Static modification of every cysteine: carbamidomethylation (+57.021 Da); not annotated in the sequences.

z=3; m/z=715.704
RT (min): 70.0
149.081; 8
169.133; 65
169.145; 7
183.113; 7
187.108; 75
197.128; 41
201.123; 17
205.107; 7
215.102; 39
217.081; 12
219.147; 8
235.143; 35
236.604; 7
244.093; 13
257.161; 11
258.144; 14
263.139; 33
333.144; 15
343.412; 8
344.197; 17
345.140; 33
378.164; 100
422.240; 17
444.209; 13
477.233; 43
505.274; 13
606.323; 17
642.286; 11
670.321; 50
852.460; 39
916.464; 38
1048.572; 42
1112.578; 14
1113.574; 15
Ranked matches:
* DVYVVTDQIPVFVTM[Oxidation]FQK (90%)
PTMs: oxidation on M15
Elemental formula: C100H153N21O29S
Calculated monoisotopic mass: 2144.0864 Da
Intensity explained: 87%
Bond coverage: 7 of 17
Protein: Transmembrane glycoprotein NMB (GPNMB, Q14956)
Measured neutral mass: 2144.090 Da
Residues the ladder does not order: D1-V2, V5-I9, P10-V11, F12-V13, T14-M15, F16-K18
Peaks accounted for:
| m/z | ion |
|---|---|
| 169.133 | internal PV-CO |
| 183.113 | internal VT-H2O |
| 187.108 | a2 |
| 197.128 | internal PV |
| 201.123 | internal VT |
| 215.102 | b2 |
| 217.081 | internal TD |
| 235.143 | internal VY-CO |
| 244.093 | internal DQ |
| 257.161 | y2-H2O |
| 258.144 | y2-NH3 |
| 263.139 | internal VY |
| 344.197 | internal PVF |
| 345.140 | internal TDQ |
| 378.164 | b3 |
| 422.240 | y3 |
| 444.209 | internal VTDQ |
| 477.233 | b4 |
| 505.274 | y4-CH4SO |
| 606.323 | y5-CH4SO |
| 670.321 | y5 |
| 852.460 | y7-CH4SO |
| 916.464 | y7 |
| 1112.578 | y9 |
| 1113.574 | y9 13C |

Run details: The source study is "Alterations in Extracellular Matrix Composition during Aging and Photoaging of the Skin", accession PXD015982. The material is from Homo sapiens. Conditions of this sample: material: skin, hip; extract: cellular fraction (NaCl/CHAPS). Digestion of the proteins employed trypsin. Spectra were acquired on LTQ Orbitrap Velos.